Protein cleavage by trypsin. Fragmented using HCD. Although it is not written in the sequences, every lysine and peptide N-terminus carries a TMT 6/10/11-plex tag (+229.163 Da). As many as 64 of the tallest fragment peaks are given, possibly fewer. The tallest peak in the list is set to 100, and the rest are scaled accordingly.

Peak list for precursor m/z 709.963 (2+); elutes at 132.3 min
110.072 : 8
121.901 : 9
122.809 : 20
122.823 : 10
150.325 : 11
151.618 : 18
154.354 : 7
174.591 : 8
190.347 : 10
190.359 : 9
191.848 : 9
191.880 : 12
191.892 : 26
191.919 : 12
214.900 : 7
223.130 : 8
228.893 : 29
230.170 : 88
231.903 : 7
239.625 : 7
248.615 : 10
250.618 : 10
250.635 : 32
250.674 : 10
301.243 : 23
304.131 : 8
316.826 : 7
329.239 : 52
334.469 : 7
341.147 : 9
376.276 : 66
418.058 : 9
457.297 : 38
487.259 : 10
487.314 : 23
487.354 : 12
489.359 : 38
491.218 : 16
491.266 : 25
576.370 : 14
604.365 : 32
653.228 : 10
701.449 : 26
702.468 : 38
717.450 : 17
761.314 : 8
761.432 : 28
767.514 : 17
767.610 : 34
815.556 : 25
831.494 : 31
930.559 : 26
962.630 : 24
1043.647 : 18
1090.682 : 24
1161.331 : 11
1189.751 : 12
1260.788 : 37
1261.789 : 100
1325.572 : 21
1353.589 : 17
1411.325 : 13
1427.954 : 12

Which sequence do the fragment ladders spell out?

Precursor m/z 709.963, charge 2+, neutral mass 1417.911 Da.

y ladder, read from the C-terminal end, beginning with water plus a proton (19.018):
y1 376.276: +357.258 = K(+229.16)
y2 489.359: +113.083 = L/I
y4 702.468: +213.109 = a mass that would fit G + R, or N + V
y5 815.556: +113.088 = L/I
y6 962.630: +147.074 = F
y7 1090.682: +128.052 = Q
The whole peptide (MH+) lies 328.24 above the last y ion, matching V with the terminal +229.16

b fragments, read from the N-terminus, starting with one proton (1.007):
b1 329.239: +328.232 = V with the terminal +229.16
b2 457.297: +128.058 = Q
b3 604.365: +147.068 = F
b4 717.450: +113.085 = L/I
b5 831.494: +114.044 = N
b6 930.559: +99.065 = V
b7 1043.647: +113.088 = L/I
Difference between MH+ less water and the last b ion: 357.26 = K(+229.16)

The matching sequence is VQFLNVIK, which has a calculated mass of 1417.906 Da. The masses do not tell L from I, so that choice is not read from the ladders.

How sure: 0.99
Fragment assignments:
230.17 whole tag
376.28 y1
329.24 b1
457.30 b2
702.47 y4
489.36 y2
604.37 b3
831.49 b5
930.56 b6
701.45 precursor-NH3²⁺
815.56 y5
962.63 y6
1090.68 y7
301.24 a1
1043.65 b7
717.45 b4
576.37 a3